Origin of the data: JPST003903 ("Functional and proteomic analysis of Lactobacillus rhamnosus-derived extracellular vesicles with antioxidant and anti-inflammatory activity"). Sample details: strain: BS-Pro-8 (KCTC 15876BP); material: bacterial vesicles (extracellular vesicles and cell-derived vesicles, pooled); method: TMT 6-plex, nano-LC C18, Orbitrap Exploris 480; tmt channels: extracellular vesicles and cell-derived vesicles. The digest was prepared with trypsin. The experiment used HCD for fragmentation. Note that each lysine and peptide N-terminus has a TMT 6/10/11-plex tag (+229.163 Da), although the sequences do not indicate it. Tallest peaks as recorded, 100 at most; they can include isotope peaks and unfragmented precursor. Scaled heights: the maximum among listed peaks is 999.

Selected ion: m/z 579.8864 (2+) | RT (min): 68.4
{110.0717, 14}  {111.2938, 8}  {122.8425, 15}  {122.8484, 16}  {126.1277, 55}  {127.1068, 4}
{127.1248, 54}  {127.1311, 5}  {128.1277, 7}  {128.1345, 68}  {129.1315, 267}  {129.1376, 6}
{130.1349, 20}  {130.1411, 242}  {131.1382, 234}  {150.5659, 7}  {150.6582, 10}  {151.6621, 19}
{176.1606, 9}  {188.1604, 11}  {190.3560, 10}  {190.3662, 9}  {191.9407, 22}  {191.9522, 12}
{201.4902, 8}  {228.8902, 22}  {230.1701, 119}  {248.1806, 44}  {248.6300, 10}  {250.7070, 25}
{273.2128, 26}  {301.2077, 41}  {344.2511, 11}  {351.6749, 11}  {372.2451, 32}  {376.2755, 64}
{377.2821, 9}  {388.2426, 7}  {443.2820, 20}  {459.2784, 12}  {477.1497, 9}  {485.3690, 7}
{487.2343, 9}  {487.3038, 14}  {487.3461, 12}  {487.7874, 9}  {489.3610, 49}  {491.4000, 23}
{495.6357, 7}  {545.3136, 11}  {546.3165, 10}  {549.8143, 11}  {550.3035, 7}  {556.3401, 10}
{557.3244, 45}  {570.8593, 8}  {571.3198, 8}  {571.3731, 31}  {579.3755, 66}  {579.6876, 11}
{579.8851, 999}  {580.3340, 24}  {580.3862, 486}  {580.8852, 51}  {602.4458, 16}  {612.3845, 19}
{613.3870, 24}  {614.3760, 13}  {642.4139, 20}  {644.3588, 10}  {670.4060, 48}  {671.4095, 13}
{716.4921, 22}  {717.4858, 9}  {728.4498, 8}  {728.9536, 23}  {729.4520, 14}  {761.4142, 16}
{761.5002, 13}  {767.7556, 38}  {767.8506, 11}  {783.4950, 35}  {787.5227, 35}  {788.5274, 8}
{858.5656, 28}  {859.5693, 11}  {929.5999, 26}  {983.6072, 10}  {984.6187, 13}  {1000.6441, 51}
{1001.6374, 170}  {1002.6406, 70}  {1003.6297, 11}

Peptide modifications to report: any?
Modifications to report: none.

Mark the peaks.
y1 (376.28); y2 (489.36); y3 (602.45); y4 (716.49); y5 (787.52); y6 (858.57); b1 (301.21); b2 (372.25); b3 (443.28); b4 (557.32); b5 (670.41); b6 (783.50); a1 (273.21); a2 (344.25); a5 (642.41); prec-NH3²⁺ (571.37); prec²⁺ (579.89); intact tag (230.17); reporter (126.13); reporter (127.12); reporter (127.13); reporter (128.13); reporter (128.13); reporter (129.13); reporter (129.14); reporter (130.13); reporter (130.14); reporter (131.14); y1 isotope (377.28); prec²⁺ isotope (580.39); prec²⁺ 2nd isotope (580.89); b5 isotope (671.41); y5 isotope (788.53); y6 isotope (859.57)

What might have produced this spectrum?
AAANIIK
Match confidence: secure

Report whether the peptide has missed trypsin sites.
The peptide contains none.

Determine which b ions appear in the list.
b1, b2, b3, b4, b5 and b6.